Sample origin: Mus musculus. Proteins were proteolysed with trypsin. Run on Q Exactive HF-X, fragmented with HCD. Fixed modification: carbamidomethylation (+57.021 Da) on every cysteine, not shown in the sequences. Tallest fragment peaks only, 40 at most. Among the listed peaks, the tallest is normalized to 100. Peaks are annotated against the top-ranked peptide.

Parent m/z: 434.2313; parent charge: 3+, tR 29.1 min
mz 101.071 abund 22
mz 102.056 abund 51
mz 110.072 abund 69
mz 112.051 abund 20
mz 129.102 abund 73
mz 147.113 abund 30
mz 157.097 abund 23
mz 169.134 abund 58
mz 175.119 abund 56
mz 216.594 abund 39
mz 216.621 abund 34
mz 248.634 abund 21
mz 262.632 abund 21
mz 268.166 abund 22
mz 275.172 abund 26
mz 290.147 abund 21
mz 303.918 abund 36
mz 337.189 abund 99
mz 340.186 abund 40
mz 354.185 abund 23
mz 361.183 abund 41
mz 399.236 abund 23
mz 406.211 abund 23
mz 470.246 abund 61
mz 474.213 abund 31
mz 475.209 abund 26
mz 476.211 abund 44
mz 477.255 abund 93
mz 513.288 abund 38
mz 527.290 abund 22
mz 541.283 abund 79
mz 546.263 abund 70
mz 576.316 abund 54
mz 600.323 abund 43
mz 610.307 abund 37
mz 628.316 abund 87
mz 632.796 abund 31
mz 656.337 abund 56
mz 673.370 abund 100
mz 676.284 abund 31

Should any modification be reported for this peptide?
None.

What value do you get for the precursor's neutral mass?
A neutral mass of 1299.672 Da follows from (m/z − 1.00728) × 3.

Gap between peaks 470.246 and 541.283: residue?
The difference is 71.037, which corresponds to alanine (A), residue mass 71.037.

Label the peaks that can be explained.
y1 +K at 147.113, y2 +Q at 275.172, y3 +M at 406.211, y5 +VA at 576.316, y6 +P at 673.370, y6^2 at 337.189, b5 at 470.246, b6 +A at 541.283, b7 +S at 628.316, y1-18 at 129.102, y6-17 at 656.337, b6-17^2 at 262.632, b7-18 at 610.307, b8-18^2 at 354.185, a6 at 513.288, a7 at 600.323, internal PVA at 268.166, imm(Q) at 101.071

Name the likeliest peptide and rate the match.
ARGQGASPVAMQK, 99%

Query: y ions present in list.
y1, y2, y3, y5 and y6.

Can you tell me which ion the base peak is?
m/z 673.370 is identified as y6, representing the last 6 residues (PVAMQK), charge 1+.

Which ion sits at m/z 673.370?
The peak at m/z 673.370 comes from y6, that is, the last 6 residues (PVAMQK), charge 1+.